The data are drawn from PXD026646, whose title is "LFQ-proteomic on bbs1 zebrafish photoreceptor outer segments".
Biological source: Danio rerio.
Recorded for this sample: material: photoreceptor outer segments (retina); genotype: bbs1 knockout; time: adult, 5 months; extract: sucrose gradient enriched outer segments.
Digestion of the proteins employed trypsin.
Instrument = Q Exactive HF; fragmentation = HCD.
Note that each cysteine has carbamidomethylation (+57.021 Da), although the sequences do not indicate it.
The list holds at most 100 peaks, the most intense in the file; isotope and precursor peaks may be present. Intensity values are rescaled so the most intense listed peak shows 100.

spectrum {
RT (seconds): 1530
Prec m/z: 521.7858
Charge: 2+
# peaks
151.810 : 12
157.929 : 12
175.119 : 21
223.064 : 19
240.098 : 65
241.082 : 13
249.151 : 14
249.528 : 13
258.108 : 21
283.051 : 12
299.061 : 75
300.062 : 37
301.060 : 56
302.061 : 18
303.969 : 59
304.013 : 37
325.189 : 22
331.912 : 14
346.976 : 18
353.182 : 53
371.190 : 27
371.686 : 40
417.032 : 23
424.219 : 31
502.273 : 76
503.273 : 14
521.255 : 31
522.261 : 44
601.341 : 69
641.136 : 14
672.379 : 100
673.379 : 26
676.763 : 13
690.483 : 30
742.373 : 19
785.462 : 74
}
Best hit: EQLAVQQAR (0.99)
Theoretical neutral mass: 1041.5567 Da | Precursor mass error: +0.3 ppm | Cleavages seen: 5 of 8 | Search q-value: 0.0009 | Protein: Aldehyde dehydrogenase family 3 member A2a isoform X1 (aldh3a2a, A0A8M3ASN0) | Residues: 5-13 | Residues whose order the peaks leave open: E1-Q2, Q6-A8
Peak labels:
  175.119 y1
  502.273 y4
  601.341 y5
  672.379 y6
  785.462 y7
  258.108 b2
  371.190 b3
  240.098 b2-H2O
  241.082 b2-NH3
  353.182 b3-H2O
  424.219 b4-H2O
  503.273 y4 13C
  673.379 y6 13C